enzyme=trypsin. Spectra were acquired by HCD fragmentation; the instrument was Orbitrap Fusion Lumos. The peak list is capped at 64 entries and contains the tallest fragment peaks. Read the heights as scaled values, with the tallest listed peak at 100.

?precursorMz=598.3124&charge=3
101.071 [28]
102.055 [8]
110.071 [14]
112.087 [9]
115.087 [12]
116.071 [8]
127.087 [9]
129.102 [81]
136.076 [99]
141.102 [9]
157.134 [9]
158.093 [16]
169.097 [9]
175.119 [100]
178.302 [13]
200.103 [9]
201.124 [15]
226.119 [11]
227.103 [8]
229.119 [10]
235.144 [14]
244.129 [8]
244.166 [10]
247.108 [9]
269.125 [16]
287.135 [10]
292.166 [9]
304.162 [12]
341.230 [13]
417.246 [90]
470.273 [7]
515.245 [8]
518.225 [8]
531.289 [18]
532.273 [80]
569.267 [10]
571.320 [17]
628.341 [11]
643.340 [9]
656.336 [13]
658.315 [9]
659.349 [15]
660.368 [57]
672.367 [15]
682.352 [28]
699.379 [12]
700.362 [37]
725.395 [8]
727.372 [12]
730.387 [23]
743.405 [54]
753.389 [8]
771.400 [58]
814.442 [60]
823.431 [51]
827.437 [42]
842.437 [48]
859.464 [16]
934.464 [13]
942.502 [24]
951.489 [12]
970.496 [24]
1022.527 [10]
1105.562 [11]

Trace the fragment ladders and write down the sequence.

The precursor appears at m/z 598.3124 with charge 3+; its neutral mass is 1791.915 Da.

y ions: C-terminus first, starting mass water plus a proton (19.018):
y1 175.119: +156.101 = R
y2 304.162: +129.043 = E
y3 417.246: +113.084 = L/I
y4 532.273: +115.027 = D
y5 660.368: +128.095 = K
y6 823.431: +163.063 = Y
y7 951.489: +128.058 = Q
y8 1022.527: +71.038 = A
Remaining mass between the last y ion and MH+: 770.40 = residues not identified by this step

The b ladder begins at 1.007 (a proton) and is read from the N-terminus:
b? 341.230: +340.223 = residues not identified by this step
b? 470.273: +129.043 = E
b? 700.362: +230.089 = a gap (could be E + T, or M + V, in either order)
b? 771.400: +71.038 = A
b? 842.437: +71.037 = A
b? 970.496: +128.059 = Q

Sequence with mass gaps: {340.223}E{230.089}AAQYKDLER. I and L are not distinguished.

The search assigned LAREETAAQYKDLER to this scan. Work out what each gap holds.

- LAR: calculated 340.222, observed 340.223
- ET: calculated 230.090, observed 230.089
The whole peptide comes to 1791.912 Da, against 1791.915 measured.

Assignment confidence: very high
Fragment ions:
Q immonium	101.071
E immonium	102.055
R-NH3 immonium	112.087
Y immonium	136.076
a_2	157.134
y_1-NH3	158.093
y_1	175.119
AQ internal	200.103
DL-CO internal	201.124
DL internal	229.119
KD internal	244.129
y_2-NH3	287.135
YK internal	292.166
y_2	304.162
b_3	341.230
y_3	417.246
b_4	470.273
y_4-NH3	515.245
y_4	532.273
y_5-NH3	643.340
y_5	660.368
a_6	672.367
b_6-H2O	682.352
b_6	700.362
a_7	743.405
b_7-H2O	753.389
b_7	771.400
a_8	814.442
y_6	823.431
b_8	842.437
y_7-NH3	934.464
a_9	942.502
y_7	951.489
b_9	970.496
y_8	1022.527